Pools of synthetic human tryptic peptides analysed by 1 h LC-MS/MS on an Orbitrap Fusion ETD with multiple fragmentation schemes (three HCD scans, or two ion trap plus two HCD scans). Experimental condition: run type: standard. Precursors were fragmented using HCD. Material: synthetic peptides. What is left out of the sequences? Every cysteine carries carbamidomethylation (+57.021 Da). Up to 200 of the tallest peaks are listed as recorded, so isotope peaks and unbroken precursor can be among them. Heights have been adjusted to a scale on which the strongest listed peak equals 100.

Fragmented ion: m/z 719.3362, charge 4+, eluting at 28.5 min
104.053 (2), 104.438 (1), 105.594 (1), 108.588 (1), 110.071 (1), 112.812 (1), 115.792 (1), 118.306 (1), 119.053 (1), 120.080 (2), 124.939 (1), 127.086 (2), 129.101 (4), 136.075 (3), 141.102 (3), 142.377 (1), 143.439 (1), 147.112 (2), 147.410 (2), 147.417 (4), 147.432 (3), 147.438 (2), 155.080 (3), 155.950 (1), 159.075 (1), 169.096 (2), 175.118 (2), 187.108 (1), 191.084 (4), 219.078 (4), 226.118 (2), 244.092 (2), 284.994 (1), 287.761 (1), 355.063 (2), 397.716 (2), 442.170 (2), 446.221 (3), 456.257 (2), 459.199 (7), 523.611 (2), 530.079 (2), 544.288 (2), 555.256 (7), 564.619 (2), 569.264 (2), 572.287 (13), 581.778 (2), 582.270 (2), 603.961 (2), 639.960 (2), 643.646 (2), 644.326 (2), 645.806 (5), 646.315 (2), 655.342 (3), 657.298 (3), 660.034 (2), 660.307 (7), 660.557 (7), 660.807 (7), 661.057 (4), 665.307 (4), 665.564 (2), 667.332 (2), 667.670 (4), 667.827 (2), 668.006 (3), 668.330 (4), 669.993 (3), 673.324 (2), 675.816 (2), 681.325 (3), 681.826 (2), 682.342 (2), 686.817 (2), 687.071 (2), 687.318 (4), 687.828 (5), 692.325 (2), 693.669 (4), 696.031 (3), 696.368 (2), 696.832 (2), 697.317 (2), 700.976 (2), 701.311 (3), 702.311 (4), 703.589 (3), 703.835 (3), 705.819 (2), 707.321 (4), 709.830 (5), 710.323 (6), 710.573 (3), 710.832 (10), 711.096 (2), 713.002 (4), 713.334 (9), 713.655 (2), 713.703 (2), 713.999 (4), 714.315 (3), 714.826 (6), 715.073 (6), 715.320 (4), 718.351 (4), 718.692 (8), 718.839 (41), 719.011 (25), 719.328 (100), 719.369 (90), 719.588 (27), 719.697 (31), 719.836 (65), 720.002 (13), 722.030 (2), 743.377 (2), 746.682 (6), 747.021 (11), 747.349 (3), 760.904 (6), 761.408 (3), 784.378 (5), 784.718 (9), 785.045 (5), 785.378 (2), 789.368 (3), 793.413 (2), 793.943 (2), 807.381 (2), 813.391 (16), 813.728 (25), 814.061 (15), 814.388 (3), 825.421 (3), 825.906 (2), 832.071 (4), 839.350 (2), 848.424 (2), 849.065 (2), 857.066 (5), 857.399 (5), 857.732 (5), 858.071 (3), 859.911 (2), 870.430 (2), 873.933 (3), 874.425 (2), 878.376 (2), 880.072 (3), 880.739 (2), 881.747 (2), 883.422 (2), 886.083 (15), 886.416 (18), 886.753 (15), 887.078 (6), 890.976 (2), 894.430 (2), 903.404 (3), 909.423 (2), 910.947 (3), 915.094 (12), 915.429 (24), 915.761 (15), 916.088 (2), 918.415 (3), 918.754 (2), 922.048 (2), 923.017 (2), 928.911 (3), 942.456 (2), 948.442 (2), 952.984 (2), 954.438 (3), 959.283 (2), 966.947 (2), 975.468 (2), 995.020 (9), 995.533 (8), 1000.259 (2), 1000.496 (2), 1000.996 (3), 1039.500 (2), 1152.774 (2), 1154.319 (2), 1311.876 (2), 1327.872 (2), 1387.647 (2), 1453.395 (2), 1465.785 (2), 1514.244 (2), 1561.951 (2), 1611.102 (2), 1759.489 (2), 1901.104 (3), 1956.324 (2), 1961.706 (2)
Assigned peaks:
m/z 104.053: immonium M
m/z 110.071: immonium H
m/z 175.118: y1
m/z 191.084: a2
m/z 219.078: b2
m/z 709.830: y13-NH3++
m/z 714.826: parent-H2O++++
m/z 715.073: parent-NH3++++
m/z 715.320: parent-NH3++++ M+1
m/z 719.328: parent++++
m/z 746.682: y19+++
m/z 747.021: y19+++ M+1
m/z 747.349: y19+++ M+2
m/z 784.378: y20+++
m/z 784.718: y20+++ M+1
m/z 813.391: y21+++
m/z 813.728: y21+++ M+1
m/z 814.061: y21+++ M+2
m/z 814.388: y21+++ M+3
m/z 857.066: y22+++
m/z 857.399: y22+++ M+1
m/z 857.732: y22+++ M+2
m/z 858.071: y22+++ M+3
m/z 886.083: y23+++
m/z 886.416: y23+++ M+1
m/z 886.753: y23+++ M+2
m/z 910.947: y16++
m/z 915.094: y24+++
m/z 915.429: y24+++ M+1
m/z 915.761: y24+++ M+2
m/z 916.088: y24+++ M+3
m/z 1039.500: y18++
Sequence: MSSMSLCAWQEKTPHSRPQSSPADR
Match probability: 90%
Elemental formula: C118H188N38O40S3
Calculated mass: 2873.3007 Da
Precursor neutral mass: 2873.316 Da
Residues the ladder does not order: A8-W9, Q10-D24